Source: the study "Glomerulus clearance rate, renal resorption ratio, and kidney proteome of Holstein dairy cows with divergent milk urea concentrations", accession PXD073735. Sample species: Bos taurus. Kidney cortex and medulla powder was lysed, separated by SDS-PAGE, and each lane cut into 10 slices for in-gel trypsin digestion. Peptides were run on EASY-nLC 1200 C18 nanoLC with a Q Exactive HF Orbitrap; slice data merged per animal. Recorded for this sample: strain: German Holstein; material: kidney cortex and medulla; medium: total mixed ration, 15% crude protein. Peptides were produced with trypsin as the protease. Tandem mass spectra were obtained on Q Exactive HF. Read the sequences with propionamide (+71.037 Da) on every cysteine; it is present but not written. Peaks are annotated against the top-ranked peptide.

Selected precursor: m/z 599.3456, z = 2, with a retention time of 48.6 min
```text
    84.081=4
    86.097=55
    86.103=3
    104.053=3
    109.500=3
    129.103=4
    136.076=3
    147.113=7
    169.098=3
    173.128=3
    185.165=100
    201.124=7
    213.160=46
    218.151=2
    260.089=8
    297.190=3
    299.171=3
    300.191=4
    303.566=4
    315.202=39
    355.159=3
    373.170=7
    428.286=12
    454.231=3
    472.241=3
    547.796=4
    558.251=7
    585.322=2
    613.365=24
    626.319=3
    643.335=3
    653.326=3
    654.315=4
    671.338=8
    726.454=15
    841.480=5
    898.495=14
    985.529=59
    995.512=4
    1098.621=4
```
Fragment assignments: y1 (147.113); y2 (218.151); y3 (315.202); y4 (428.286); y6 (613.365); y7 (726.454); y8 (841.480); y9 (898.495); y10 (985.529); y11 (1098.621); b2 (213.160); b3 (300.191); b5 (472.241); b6 (585.322); y1-H2O (129.103); y2-NH3 (201.124); y3-H2O (297.190); b5-H2O (454.231); a2 (185.165); int(PA) (169.098); int(SGD) (260.089); int(LGQ) (299.171); int(LSGD) (373.170); imm K-NH3 (84.081); imm L/I (86.097)
Top hit: VLSGDLGQLPAK
ID confidence: 99%
PTMs: none; Calculated mass: 1196.6765 Da; Cleavages seen: 10 of 11; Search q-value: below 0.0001; Protein: Phosphoenolpyruvate carboxykinase [GTP], mitochondrial (PCK2, F1MDS3); Residues: 32-43; Measured neutral mass: 1196.677 Da; Residues whose order the peaks leave open: G7-Q8